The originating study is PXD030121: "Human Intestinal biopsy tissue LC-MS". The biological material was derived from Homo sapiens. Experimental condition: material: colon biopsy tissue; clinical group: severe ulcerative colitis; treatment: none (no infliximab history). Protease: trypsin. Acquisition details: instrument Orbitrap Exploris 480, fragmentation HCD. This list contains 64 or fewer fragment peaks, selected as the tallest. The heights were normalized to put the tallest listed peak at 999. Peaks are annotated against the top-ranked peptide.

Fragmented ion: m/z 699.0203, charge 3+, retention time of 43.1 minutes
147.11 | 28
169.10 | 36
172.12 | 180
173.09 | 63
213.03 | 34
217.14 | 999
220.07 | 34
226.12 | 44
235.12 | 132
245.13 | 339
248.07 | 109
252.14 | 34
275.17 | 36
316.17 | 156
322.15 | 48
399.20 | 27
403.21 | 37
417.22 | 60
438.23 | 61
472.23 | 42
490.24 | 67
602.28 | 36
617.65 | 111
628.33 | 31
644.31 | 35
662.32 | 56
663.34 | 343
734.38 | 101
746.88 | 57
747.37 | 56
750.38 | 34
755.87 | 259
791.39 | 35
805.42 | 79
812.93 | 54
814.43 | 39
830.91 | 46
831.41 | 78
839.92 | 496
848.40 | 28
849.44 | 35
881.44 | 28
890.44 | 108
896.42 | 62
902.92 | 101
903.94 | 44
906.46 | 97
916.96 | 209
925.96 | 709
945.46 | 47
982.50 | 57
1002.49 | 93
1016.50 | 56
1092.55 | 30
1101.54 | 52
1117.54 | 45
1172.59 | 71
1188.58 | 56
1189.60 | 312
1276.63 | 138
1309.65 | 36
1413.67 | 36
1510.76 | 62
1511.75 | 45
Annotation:
217.14 a2
925.96 y17^2
839.92 y15^2
663.34 y5
245.13 b2
755.87 y13^2
916.96 y17-18^2
316.17 b3
1276.63 y11
235.12 int(PH)
890.44 y16^2
734.38 y6
805.42 y7
831.41 y15-17^2
490.24 int(PAPHS)
173.09 int(AT)
1510.76 y13
438.23 y3
417.22 b4
982.50 y18^2
746.88 y13-18^2
747.37 y13-17^2
322.15 int(PHS)
830.91 y15-18^2
1511.75 b15-18
226.12 int(PQ)
403.21 y7^2
275.17 y2
169.10 int(PA)
1413.67 y12
791.39 y14^2
1092.55 y9
147.11 y1
881.44 y16-18^2
399.20 b4-18
Candidates, best first:
- MIATPAPHSPWTAAPQYQK | 99%
Modifications: none
Chemical formula: C96H143N25O26S
Monoisotopic mass: 2094.0357 Da
Error: +1.6 ppm
Backbone bonds with an ion: 15 of 18
Source protein: N-acetylglucosamine-6-sulfatase (GNS, P15586)
Location: 228-246
Organism: Homo sapiens
Neutral mass: 2094.039 Da